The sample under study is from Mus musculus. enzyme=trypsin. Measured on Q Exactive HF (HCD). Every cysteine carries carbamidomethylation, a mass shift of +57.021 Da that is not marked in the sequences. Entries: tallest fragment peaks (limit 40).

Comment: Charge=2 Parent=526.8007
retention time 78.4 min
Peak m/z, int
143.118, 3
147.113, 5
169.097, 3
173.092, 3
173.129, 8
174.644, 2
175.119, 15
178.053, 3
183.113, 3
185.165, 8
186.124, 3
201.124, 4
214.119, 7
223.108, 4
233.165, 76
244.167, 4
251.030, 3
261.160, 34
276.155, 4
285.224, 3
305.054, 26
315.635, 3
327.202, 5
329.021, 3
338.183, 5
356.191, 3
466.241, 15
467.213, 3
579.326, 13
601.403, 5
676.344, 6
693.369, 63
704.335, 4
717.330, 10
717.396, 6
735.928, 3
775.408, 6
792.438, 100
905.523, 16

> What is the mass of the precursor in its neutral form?
Mass (neutral) 1051.587 Da, computed as (m/z − 1.00728) × 2.

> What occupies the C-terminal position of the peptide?
Arginine (R).

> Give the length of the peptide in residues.
Length: 8 residues.

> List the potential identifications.
1) FLVNLQYR (almost certain, 99%)

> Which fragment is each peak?
792.438 = y(6) | 233.165 = a(2) | 693.369 = y(5) | 261.160 = b(2) | 905.523 = y(7) | 466.241 = y(3) | 175.119 = y(1) | 579.326 = y(4) | 214.119 = internal VN | 676.344 = y(5)-NH3 | 775.408 = y(6)-NH3 | 338.183 = y(2) | 327.202 = internal LVN | 356.191 = internal NLQ | 186.124 = internal VN-CO

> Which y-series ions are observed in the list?
y1, y2, y3, y4, y5, y6 and y7.

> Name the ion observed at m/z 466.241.
m/z 466.241 is assigned as y(3), that is, the last 3 residues (QYR), charge 1+.